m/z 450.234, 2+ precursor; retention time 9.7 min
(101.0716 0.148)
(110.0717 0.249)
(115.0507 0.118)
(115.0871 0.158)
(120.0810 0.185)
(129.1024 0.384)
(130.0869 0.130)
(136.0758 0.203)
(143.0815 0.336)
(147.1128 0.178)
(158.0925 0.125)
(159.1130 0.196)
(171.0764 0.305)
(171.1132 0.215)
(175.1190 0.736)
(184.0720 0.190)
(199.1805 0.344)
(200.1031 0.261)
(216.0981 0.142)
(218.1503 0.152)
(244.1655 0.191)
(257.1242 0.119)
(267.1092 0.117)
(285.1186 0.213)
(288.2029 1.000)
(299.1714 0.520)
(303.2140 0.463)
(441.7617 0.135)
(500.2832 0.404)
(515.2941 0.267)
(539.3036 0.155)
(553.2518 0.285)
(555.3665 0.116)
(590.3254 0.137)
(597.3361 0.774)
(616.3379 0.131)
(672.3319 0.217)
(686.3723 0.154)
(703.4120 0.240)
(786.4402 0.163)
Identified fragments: y1 +R (175.12); y2 +L (288.20); y4 +PD (500.28); y5 +P (597.34); y5++ (299.17); b2 +GG (115.05); y1-NH3 (158.09); b3-H2O (184.07); b4-H2O (285.12)
Proposed peptide: GGSTPPDLR (high)
Modified residues: none
Formula: C37H62N12O14
Calculated mass: 898.4508 Da
Share of listed intensity explained: 39%
Cleavages seen: 5 of 8
Source protein: Uncharacterized protein (CHLRE_12g522150v5, A0A2K3D452)
Organism: Chlamydomonas reinhardtii

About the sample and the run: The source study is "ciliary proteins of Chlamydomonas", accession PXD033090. Derived from Chlamydomonas reinhardtii. Experimental condition: strain: 21gr (CC-1690, mt+); genotype: wild type; material: cilia. The protease used was trypsin. The instrument in this experiment was Q Exactive HF; ions were fragmented by HCD.